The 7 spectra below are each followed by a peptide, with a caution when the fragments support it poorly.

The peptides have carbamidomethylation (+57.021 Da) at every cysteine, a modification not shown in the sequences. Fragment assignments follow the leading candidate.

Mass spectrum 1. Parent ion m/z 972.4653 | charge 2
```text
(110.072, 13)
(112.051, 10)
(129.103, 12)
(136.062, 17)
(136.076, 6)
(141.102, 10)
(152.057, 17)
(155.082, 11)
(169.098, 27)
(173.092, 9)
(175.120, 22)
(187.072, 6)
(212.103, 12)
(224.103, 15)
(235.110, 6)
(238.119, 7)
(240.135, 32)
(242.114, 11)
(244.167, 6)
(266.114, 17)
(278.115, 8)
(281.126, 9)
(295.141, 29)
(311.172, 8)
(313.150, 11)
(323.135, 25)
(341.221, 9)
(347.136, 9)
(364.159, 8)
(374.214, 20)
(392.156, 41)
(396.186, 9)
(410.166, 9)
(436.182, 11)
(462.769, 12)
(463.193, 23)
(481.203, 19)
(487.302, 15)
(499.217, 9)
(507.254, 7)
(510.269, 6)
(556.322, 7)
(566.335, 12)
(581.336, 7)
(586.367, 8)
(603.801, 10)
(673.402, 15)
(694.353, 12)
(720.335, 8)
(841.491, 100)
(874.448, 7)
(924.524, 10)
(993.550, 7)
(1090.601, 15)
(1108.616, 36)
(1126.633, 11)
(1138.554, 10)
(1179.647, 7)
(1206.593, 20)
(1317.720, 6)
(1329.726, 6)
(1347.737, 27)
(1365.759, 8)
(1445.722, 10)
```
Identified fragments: 175.120 (y1) | 374.214 (y3) | 487.302 (y4) | 586.367 (y5) | 673.402 (y6) | 841.491 (y8) | 1206.593 (y11) | 603.801 (y11++) | 1445.722 (y14) | 187.072 (b2) | 499.217 (b6) | 924.524 (y9-H3PO4) | 1108.616 (y11-H3PO4) | 1179.647 (y12-H3PO4) | 1347.737 (y14-H3PO4) | 266.114 (b3-H2O) | 323.135 (b4-H2O) | 410.166 (b5-H2O) | 481.203 (b6-H2O) | 720.335 (b9-H2O) | 141.102 (int. AP-CO) | 155.082 (int. GP) | 169.098 (int. AP) | 212.103 (int. GPG) | 224.103 (int. PGS-H2O) | 240.135 (int. APA) | 242.114 (int. PGS) | 311.172 (int. APAA) | 313.150 (int. PGSA)
Peptide matches: {"EGPGSAPAAPST(ph)PASVIAQR": "strong"}
Error: +0.6 ppm
Matched intensity: 57%
Precursor neutral mass: 1942.916 Da

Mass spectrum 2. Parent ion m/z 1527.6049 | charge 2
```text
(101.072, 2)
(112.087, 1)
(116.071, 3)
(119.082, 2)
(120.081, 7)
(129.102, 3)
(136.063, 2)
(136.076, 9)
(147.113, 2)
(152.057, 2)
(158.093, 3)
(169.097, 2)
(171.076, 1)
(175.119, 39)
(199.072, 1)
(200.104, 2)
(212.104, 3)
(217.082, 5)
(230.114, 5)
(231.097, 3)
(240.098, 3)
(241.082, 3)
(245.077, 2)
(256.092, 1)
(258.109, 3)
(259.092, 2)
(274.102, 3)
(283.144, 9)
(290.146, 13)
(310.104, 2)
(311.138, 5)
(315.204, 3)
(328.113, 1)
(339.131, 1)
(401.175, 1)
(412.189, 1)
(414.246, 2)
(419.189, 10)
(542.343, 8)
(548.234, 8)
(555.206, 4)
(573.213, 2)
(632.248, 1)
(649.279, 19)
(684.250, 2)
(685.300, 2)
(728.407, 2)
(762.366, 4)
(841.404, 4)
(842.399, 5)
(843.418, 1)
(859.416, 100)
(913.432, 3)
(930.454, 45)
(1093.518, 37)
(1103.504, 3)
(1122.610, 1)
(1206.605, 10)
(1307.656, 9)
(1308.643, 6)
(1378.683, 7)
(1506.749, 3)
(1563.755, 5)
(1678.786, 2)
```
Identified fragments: no assignments
Peptide matches: not identified
Precursor neutral mass: 3053.195 Da

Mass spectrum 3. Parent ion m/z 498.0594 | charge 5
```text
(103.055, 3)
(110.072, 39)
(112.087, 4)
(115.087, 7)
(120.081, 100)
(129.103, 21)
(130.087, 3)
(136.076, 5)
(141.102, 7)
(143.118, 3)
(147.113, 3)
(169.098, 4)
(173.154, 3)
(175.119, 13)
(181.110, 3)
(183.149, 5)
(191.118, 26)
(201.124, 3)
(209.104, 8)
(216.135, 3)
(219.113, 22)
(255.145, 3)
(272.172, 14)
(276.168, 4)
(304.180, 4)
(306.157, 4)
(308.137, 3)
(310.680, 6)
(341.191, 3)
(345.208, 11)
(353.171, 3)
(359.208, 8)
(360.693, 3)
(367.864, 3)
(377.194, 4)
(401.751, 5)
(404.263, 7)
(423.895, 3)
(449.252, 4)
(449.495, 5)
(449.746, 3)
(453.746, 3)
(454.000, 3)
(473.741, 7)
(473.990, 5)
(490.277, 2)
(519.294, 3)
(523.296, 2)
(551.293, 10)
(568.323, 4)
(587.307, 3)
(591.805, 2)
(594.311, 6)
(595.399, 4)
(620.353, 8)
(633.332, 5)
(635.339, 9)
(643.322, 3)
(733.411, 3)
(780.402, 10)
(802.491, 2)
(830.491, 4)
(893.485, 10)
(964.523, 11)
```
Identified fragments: 175.119 (y1) | 276.168 (y2) | 404.263 (y3) | 519.294 (y4) | 633.332 (y5) | 780.402 (y6) | 893.485 (y7) | 964.523 (y8) | 551.293 (y9++) | 367.864 (y9+++) | 635.339 (y11++) | 423.895 (y11+++) | 587.307 (y15+++) | 219.113 (b2) | 191.118 (a2) | 141.102 (int. AP-CO) | 169.098 (int. AP) | 181.110 (int. AH-CO) | 209.104 (int. AH) | 306.157 (int. PAH) | 341.191 (int. PSR) | 377.194 (int. PAHA) | 490.277 (int. PAHAL) | 110.072 (imm. H) | 112.087 (imm. R-NH3) | 120.081 (imm. F)
Peptide matches: {"FAAPSRPLS(ph)PLPAHALFNDKTR": "strong", "FAAPS(ph)RPLSPLPAHALFNDKTR": "very weak"}
The doubt is over which residue is modified.
Error: -1.0 ppm
Matched intensity: 63%
Precursor neutral mass: 2485.261 Da

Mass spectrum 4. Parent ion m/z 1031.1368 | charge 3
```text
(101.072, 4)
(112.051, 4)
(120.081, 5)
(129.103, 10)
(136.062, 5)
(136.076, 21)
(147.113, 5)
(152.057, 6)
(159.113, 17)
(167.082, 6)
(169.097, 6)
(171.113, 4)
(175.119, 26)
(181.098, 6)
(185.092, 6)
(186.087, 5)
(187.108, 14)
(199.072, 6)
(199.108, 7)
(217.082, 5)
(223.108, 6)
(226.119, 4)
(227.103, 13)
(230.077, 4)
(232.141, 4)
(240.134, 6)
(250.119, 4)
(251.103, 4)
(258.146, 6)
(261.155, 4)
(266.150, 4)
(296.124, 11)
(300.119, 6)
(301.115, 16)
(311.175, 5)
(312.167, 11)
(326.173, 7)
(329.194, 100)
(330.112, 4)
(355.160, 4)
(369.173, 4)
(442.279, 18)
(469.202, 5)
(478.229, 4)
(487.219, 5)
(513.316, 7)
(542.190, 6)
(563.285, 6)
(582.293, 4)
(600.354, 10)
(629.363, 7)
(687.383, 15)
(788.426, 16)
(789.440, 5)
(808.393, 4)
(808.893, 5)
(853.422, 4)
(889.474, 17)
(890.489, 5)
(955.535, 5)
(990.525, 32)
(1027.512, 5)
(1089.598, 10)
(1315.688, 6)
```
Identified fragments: no assignments
Peptide matches: none found
Precursor neutral mass: 3090.389 Da

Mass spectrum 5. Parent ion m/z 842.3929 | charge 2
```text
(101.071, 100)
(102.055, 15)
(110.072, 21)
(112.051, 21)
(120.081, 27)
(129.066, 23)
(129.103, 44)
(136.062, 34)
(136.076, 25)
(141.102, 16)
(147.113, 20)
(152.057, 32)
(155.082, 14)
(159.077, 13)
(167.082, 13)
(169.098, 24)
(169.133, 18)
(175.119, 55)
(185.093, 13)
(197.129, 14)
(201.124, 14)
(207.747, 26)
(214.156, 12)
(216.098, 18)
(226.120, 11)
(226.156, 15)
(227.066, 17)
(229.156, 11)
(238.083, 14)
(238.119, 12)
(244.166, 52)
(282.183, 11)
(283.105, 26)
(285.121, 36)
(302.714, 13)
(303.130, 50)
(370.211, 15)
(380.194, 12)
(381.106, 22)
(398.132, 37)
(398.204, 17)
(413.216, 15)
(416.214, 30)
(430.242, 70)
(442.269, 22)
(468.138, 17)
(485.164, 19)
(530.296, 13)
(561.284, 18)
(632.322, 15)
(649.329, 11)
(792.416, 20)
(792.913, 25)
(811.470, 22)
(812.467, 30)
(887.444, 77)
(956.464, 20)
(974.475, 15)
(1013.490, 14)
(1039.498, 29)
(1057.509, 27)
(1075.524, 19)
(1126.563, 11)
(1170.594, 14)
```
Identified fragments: 175.119 (y1) | 430.242 (y4) | 561.284 (y5) | 632.322 (y6) | 887.444 (y9) | 974.475 (y10) | 303.130 (b3) | 416.214 (b4) | 413.216 (y4-NH3) | 956.464 (y10-H2O) | 1057.509 (y11-H3PO4) | 1170.594 (y12-H3PO4) | 285.121 (b3-H2O) | 398.204 (b4-H2O) | 442.269 (int. SQIL) | 101.071 (imm. Q)
Peptide matches: {"SSQILT(ph)SPSAAMPSAR": "weak", "SSQILTS(ph)PSAAMPSAR": "weak"}
The doubt is over which residue is modified.
Precursor neutral mass: 1682.771 Da

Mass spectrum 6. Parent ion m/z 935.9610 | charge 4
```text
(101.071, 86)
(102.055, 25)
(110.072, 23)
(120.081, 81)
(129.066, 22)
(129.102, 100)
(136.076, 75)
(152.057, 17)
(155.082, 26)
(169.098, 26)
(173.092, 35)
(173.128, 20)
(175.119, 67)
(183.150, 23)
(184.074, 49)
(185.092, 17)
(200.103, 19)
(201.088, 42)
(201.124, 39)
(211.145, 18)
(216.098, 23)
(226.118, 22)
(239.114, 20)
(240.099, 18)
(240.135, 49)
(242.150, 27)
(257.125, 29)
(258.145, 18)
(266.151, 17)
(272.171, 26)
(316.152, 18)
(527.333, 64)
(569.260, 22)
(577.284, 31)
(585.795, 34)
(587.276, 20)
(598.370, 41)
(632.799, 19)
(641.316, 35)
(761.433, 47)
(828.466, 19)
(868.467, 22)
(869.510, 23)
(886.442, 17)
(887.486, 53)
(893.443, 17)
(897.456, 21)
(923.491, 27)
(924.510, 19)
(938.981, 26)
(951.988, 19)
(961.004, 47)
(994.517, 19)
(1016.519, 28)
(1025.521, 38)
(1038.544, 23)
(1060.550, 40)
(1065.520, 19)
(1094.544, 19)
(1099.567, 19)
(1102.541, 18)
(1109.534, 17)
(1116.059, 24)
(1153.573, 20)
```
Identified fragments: no assignments
Peptide matches: no peptide assigned
Precursor neutral mass: 3739.815 Da

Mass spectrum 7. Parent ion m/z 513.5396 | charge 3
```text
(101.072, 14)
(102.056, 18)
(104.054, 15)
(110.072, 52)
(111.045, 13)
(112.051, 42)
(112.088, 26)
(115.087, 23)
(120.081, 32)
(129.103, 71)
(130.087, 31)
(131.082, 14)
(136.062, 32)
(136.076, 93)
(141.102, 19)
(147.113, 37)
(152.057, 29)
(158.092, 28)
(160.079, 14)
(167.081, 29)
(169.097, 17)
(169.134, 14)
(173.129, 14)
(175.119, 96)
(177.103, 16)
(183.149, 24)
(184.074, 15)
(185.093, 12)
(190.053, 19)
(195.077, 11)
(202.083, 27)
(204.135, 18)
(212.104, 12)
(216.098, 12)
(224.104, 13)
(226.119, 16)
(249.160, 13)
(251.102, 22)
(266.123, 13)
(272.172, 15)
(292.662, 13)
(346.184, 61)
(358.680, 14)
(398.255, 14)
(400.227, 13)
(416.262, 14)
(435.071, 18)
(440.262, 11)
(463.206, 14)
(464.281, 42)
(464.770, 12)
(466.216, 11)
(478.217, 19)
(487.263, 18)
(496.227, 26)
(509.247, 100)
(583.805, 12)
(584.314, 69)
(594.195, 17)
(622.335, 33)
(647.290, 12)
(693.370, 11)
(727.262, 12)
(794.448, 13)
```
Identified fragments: 175.119 (y1) | 346.184 (y3) | 509.247 (y4) | 622.335 (y5) | 693.370 (y6) | 216.098 (b2) | 158.092 (y1-NH3) | 594.195 (b5-H3PO4) | 226.119 (int. PGA) | 101.072 (imm. Q) | 112.088 (imm. R-NH3) | 136.076 (imm. Y)
Peptide matches: {"SQT(ph)QS(ph)PGALYGNR": "moderate", "S(ph)QTQS(ph)PGALYGNR": "very weak"}
The doubt is over which residue is modified.
Precursor neutral mass: 1537.597 Da

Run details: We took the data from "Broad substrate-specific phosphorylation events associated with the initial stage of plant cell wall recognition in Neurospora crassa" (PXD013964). Sample source (organism): Neurospora crassa. The instrument used was Q Exactive.